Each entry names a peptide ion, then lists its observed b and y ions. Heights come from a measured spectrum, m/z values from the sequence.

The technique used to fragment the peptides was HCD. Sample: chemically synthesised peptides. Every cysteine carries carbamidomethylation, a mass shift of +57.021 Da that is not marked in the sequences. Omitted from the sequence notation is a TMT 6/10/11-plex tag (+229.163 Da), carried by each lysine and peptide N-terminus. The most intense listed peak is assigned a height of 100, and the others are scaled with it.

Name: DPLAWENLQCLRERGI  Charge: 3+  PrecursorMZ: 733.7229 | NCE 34
345.197 (rel. 53) b1, 442.250 (rel. 3) b2,
474.267 (rel. 3) y4, 555.334 (rel. 11) b3,
572.816 (rel. 3) y9^2, 626.371 (rel. 39) b4,
629.838 (rel. 19) y10^2, 787.399 (rel. 6) y12^2,
812.450 (rel. 14) b5, 822.917 (rel. 3) y13^2,
863.451 (rel. 3) b12^2, 927.972 (rel. 100) b13^2,
941.493 (rel. 14) b6, 1055.536 (rel. 8) b7

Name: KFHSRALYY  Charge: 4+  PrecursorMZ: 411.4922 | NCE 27
182.081 (rel. 27) y1, 294.218 (rel. 2) b1^2,
345.145 (rel. 3) y2, 367.752 (rel. 4) b2^2,
372.234 (rel. 9) b5^3, 395.913 (rel. 17) b6^3,
433.608 (rel. 84) b7^3, 436.281 (rel. 2) b3^2,
487.963 (rel. 100) b8^3, 557.848 (rel. 2) b5^2,
593.366 (rel. 3) b6^2, 649.909 (rel. 19) b7^2,
772.399 (rel. 3) y6

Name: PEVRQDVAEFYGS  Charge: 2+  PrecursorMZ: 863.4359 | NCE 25
326.135 (rel. 8) y3, 456.266 (rel. 14) b2,
473.203 (rel. 6) y4, 477.764 (rel. 25) b6^2,
527.298 (rel. 8) b7^2, 555.334 (rel. 2) b3,
562.817 (rel. 5) b8^2, 602.246 (rel. 2) y5,
627.338 (rel. 38) b9^2, 673.283 (rel. 3) y6,
700.872 (rel. 55) b10^2, 711.435 (rel. 2) b4,
772.351 (rel. 6) y7, 782.404 (rel. 100) b11^2,
810.915 (rel. 51) b12^2, 839.494 (rel. 1) b5,
954.521 (rel. 9) b6, 1053.589 (rel. 3) b7,
1124.626 (rel. 3) b8, 1253.669 (rel. 6) b9,
1270.606 (rel. 6) y11, 1400.737 (rel. 5) b10

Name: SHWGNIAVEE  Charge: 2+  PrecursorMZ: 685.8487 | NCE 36
148.060 (rel. 2) y1, 277.103 (rel. 3) y2,
317.202 (rel. 2) b1, 376.171 (rel. 1) y3,
406.206 (rel. 100) b5^2, 454.261 (rel. 17) b2,
462.748 (rel. 61) b6^2, 498.267 (rel. 45) b7^2,
547.801 (rel. 3) b8^2, 640.340 (rel. 5) b3,
697.362 (rel. 4) b4, 811.405 (rel. 12) b5,
924.489 (rel. 5) b6, 995.526 (rel. 7) b7,
1094.594 (rel. 1) b8

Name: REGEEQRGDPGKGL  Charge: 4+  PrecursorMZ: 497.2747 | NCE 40
132.102 (rel. 2) y1, 189.123 (rel. 2) y2,
193.639 (rel. 1) b1^2, 258.161 (rel. 1) b2^2,
350.731 (rel. 3) y5^2, 351.193 (rel. 3) b4^2,
372.198 (rel. 3) b7^3, 391.205 (rel. 2) b8^3,
415.714 (rel. 5) b5^2, 429.548 (rel. 100) b9^3,
479.743 (rel. 3) b6^2, 546.381 (rel. 4) y3,
578.835 (rel. 2) y9^2, 603.403 (rel. 6) y4,
643.818 (rel. 9) b9^2, 700.456 (rel. 29) y5,
720.855 (rel. 2) b11^2

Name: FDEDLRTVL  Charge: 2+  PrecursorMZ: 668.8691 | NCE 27
231.170 (rel. 1) y2, 377.239 (rel. 3) b1,
488.319 (rel. 2) y4, 492.266 (rel. 11) b2,
503.264 (rel. 9) b6^2, 553.788 (rel. 4) b7^2,
601.403 (rel. 100) y5, 603.322 (rel. 15) b8^2,
621.308 (rel. 4) b3, 716.430 (rel. 3) y6,
736.335 (rel. 92) b4, 845.473 (rel. 6) y7,
849.419 (rel. 1) b5, 960.500 (rel. 2) y8

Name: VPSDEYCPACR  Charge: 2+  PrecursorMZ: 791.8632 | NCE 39
175.119 (rel. 19) y1, 329.239 (rel. 100) b1,
335.150 (rel. 5) y2, 406.187 (rel. 1) y3,
426.291 (rel. 1) b2, 503.239 (rel. 20) y4,
513.323 (rel. 2) b3, 627.748 (rel. 2) y10^2,
628.350 (rel. 15) b4, 663.270 (rel. 8) y5,
757.393 (rel. 12) b5, 826.333 (rel. 15) y6,
920.456 (rel. 6) b6, 955.376 (rel. 28) y7,
1070.403 (rel. 4) y8, 1080.487 (rel. 5) b7,
1157.435 (rel. 6) y9, 1254.488 (rel. 57) y10,
1408.607 (rel. 1) b10

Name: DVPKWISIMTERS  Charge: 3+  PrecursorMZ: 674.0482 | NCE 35
106.050 (rel. 6) y1, 262.151 (rel. 51) y2,
345.197 (rel. 100) b1, 444.266 (rel. 62) b2,
449.792 (rel. 44) b4^2, 492.241 (rel. 10) y4,
542.831 (rel. 71) b5^2, 599.373 (rel. 62) b6^2,
623.282 (rel. 22) y5, 642.889 (rel. 69) b7^2,
699.431 (rel. 57) b8^2, 736.366 (rel. 12) y6,
764.952 (rel. 30) b9^2, 788.940 (rel. 90) y11^2,
815.476 (rel. 15) b10^2, 823.398 (rel. 49) y7,
838.474 (rel. 58) y12^2, 879.997 (rel. 23) b11^2,
936.482 (rel. 22) y8, 1122.561 (rel. 14) y9

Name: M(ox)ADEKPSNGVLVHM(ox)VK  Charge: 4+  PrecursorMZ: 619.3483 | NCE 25
376.276 (rel. 30) y1, 380.223 (rel. 100) y4^2,
429.757 (rel. 20) y5^2, 475.344 (rel. 40) y2,
525.289 (rel. 20) b5^2, 563.270 (rel. 30) b3,
595.027 (rel. 10) y12^3, 618.338 (rel. 70) b13^3,
622.380 (rel. 50) y3, 638.041 (rel. 50) y13^3,
667.350 (rel. 60) b14^3, 700.372 (rel. 20) b15^3,
702.863 (rel. 20) b9^2, 752.398 (rel. 50) b10^2,
759.438 (rel. 30) y4, 808.940 (rel. 70) b11^2,
858.474 (rel. 100) b12^2

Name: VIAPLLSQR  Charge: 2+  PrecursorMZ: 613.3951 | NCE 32
175.119 (rel. 41) y1, 303.178 (rel. 4) y2,
329.239 (rel. 81) b1, 390.210 (rel. 5) y3,
442.323 (rel. 49) b2, 503.294 (rel. 3) y4,
513.360 (rel. 61) b3, 610.413 (rel. 3) b4,
713.430 (rel. 51) y6, 723.497 (rel. 51) b5,
784.468 (rel. 53) y7, 836.581 (rel. 40) b6,
897.552 (rel. 100) y8, 923.613 (rel. 17) b7,
1051.671 (rel. 15) b8

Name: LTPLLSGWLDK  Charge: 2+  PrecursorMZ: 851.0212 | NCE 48
343.254 (rel. 100) b1, 376.276 (rel. 73) y1,
444.302 (rel. 51) b2, 491.303 (rel. 16) y2,
541.355 (rel. 2) b3, 604.387 (rel. 11) y3,
654.439 (rel. 13) b4, 767.523 (rel. 4) b5,
790.466 (rel. 3) y4, 847.488 (rel. 5) y5,
854.555 (rel. 2) b6, 911.576 (rel. 2) b7,
934.520 (rel. 5) y6, 1047.604 (rel. 2) y7,
1257.740 (rel. 1) y9

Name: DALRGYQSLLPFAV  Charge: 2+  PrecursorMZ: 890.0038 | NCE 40
118.086 (rel. 7) y1, 189.123 (rel. 12) y2,
336.192 (rel. 11) y3, 345.197 (rel. 17) b1,
416.234 (rel. 21) b2, 433.245 (rel. 18) y4,
517.285 (rel. 24) b7^2, 529.318 (rel. 13) b3,
560.801 (rel. 100) b8^2, 617.343 (rel. 94) b9^2,
673.885 (rel. 46) b10^2, 685.419 (rel. 12) b4,
722.411 (rel. 12) b11^2, 742.441 (rel. 6) b5,
905.504 (rel. 8) b6, 1120.595 (rel. 19) b8,
1233.679 (rel. 26) b9, 1346.763 (rel. 18) b10

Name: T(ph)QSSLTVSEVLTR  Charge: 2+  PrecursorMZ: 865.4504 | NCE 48
175.119 (rel. 100) y1, 276.167 (rel. 19) y2,
389.251 (rel. 13) y3, 411.184 (rel. 9) b1,
488.319 (rel. 34) y4, 539.243 (rel. 4) b2,
617.362 (rel. 5) y5, 704.394 (rel. 9) y6,
803.462 (rel. 11) y7, 904.510 (rel. 7) y8,
927.439 (rel. 3) b6, 1104.626 (rel. 5) y10,
1191.658 (rel. 6) y11, 1319.717 (rel. 3) y12